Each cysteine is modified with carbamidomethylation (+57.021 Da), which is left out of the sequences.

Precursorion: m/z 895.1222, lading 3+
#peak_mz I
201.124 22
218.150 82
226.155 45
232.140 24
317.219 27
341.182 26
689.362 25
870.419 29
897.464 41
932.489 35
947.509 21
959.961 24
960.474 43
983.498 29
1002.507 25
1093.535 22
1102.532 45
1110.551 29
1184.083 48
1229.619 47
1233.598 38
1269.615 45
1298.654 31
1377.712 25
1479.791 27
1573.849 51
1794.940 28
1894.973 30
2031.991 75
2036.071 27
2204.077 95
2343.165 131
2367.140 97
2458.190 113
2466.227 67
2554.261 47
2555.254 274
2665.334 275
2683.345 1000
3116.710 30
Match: KPDGSYAAWIDRPSSTWLTAYVAK - good
PTMs: none | Elemental formula: C124H183N31O36 | Calculated monoisotopic mass: 2682.3442 Da | Intensity explained: 75% | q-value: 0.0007 | Species: Danio rerio | Observed mass: 2682.345 Da
Marked peaks: 218.150 = y2 | 317.219 = y3 | 1479.791 = y13 | 947.509 = y16^2 | 2036.071 = y18 | 2343.165 = y21 | 2458.190 = y22 | 1229.619 = y22^2 | 2555.254 = y23 | 226.155 = b2 | 341.182 = b3 | 959.961 = b17^2 | 2031.991 = b18 | 2204.077 = b20 | 1102.532 = b20^2 | 2367.140 = b21 | 1184.083 = b21^2 | 2466.227 = b22 | 1233.598 = b22^2 | 201.124 = y2-NH3 | 1269.615 = y23-NH3^2 | 1093.535 = b20-H2O^2 | 2683.345 = p

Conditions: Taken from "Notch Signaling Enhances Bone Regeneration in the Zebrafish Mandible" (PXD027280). Sample source (organism): Danio rerio. Sample conditions: material: regenerating mandible tissue. enzyme=trypsin. Measurements were performed with Q Exactive HF as the instrument. Multiply charged fragments may be listed at their singly charged m/z, since the data were charge-deconvoluted.